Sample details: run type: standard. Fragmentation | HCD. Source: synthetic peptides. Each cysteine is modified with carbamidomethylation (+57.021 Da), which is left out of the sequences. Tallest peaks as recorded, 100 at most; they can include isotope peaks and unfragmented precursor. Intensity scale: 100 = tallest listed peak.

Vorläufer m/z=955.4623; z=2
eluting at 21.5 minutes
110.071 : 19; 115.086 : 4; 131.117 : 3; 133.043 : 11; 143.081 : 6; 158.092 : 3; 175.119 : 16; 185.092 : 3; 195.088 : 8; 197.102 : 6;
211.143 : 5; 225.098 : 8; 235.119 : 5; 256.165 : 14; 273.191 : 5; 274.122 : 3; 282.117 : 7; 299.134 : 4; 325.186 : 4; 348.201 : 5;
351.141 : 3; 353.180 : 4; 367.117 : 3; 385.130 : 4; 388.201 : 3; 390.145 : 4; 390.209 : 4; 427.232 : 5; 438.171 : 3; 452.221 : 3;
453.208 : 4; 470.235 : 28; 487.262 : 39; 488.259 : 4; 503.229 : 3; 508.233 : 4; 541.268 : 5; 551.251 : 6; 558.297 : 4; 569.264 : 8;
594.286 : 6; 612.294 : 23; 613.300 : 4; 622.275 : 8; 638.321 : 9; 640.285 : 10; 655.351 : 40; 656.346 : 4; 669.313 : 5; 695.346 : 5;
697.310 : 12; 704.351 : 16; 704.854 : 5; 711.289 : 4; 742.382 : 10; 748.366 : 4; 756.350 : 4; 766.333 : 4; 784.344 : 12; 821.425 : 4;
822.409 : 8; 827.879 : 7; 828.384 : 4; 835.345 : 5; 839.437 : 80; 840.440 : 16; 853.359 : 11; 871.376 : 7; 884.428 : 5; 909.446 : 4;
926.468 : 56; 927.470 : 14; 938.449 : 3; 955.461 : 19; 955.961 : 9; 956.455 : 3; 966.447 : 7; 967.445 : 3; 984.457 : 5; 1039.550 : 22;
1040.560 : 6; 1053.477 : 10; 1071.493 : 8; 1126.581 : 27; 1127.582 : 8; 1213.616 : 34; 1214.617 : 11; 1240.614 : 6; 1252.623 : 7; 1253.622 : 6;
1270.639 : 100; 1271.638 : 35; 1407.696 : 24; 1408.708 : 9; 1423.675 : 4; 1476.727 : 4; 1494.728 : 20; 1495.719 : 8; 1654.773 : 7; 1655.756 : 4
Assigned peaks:
175.119  y_1+
390.209  y_3+
487.262  y_4+
558.297  y_5+
655.351  y_6+
742.382  y_7+
839.437  y_8+
926.468  y_9+
1039.550  y_10+
1126.581  y_11+
1213.616  y_12+
1270.639  y_13+
1407.696  y_14+
704.351  y_14++
1494.728  y_15+
1654.773  y_16+
827.879  y_16++
884.428  y_17++
143.081  b_2+
256.165  b_3+
503.229  b_5+
640.285  b_6+
697.310  b_7+
784.344  b_8+
871.376  b_9+
984.457  b_10+
1071.493  b_11+
1423.675  b_15+
158.092  y_1-NH3+
470.235  y_4-NH3+
541.268  y_5-NH3+
638.321  y_6-NH3+
821.425  y_8-H2O+
822.409  y_8-NH3+
909.446  y_9-NH3+
1252.623  y_13-H2O+
695.346  y_14-H2O++
1476.727  y_15-H2O+
622.275  b_6-H2O+
766.333  b_8-H2O+
853.359  b_9-H2O+
966.447  b_10-H2O+
1053.477  b_11-H2O+
115.086  a_2+
612.294  a_6+
669.313  a_7+
756.350  a_8+
956.455  a_10+
955.461  parent++
185.092  SP internal
195.088  HG internal
197.102  SH-CO internal
225.098  SH internal
274.122  LC internal
282.117  SHG internal
353.180  PSPA internal
367.117  CSH-H2O internal
385.130  CSH internal
110.071  imm. H
133.043  imm. C(cam)
613.300  a_6+ 13C
704.854  y_14++ 13C
828.384  y_16++ 13C
840.440  y_8+ 13C
927.470  y_9+ 13C
955.961  parent++ 13C
967.445  b_10-H2O+ 13C
1040.560  y_10+ 13C
1127.582  y_11+ 13C
1214.617  y_12+ 13C
1253.622  y_13-H2O+ 13C
1271.638  y_13+ 13C
1408.708  y_14+ 13C
1495.719  y_15+ 13C
Proposed peptides:
#1 AALCSHGSSLSPSPAPSQR: 99%
Modified residues: only the fixed ones
Formula: C78H128N26O28S
Calculated mass: 1908.9112 Da
Error: -0.6 ppm
Matched intensity: 89%
Bonds covered: 16 of 18
Neutral mass: 1908.910 Da
Order taken from the database: S17-Q18